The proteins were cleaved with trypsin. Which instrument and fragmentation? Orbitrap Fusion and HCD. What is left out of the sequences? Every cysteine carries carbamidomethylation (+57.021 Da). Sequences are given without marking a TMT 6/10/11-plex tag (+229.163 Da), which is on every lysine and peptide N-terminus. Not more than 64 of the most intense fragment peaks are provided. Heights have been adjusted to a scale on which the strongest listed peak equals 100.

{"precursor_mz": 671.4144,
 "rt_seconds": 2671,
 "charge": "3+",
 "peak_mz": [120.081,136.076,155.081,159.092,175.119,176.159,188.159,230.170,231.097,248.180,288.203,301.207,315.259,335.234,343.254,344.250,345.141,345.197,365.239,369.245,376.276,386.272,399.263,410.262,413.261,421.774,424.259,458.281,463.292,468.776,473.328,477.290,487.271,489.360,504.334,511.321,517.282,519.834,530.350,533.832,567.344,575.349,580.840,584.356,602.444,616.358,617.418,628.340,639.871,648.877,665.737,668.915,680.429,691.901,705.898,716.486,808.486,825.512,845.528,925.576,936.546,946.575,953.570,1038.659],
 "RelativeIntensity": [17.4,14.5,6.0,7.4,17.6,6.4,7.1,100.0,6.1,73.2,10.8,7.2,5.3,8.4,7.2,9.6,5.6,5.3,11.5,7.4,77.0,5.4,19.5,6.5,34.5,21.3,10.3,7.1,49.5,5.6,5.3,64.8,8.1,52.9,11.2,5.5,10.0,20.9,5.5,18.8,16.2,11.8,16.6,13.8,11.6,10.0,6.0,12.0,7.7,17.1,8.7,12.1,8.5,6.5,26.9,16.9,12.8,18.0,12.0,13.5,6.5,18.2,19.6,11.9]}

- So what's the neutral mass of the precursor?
  2011.221 Da; that is (m/z − 1.00728) times 3.

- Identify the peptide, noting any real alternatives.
  RPTLQQITENLIK
Est. probability: 99%

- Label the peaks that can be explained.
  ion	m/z
intact tag	230.170
internal TE	231.097
internal TEN	345.141
y1	376.276
b1	386.272
b5(2+)	413.261
b6-NH3(2+)	468.776
b6(2+)	477.290
y2	489.360
b7(2+)	533.832
b3-NH3	567.344
b8-H2O(2+)	575.349
b8(2+)	584.356
y3	602.444
b9-H2O(2+)	639.871
b9(2+)	648.877
prec-NH3(3+)	665.737
b4-NH3	680.429
b10(2+)	705.898
y4	716.486
b5-NH3	808.486
b5	825.512
y5	845.528
a6	925.576
b6-NH3	936.546
y6	946.575
b6	953.570

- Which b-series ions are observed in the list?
  b1, b5, b6, b7, b8, b9 and b10.

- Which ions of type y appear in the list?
  y1, y2, y3, y4, y5 and y6.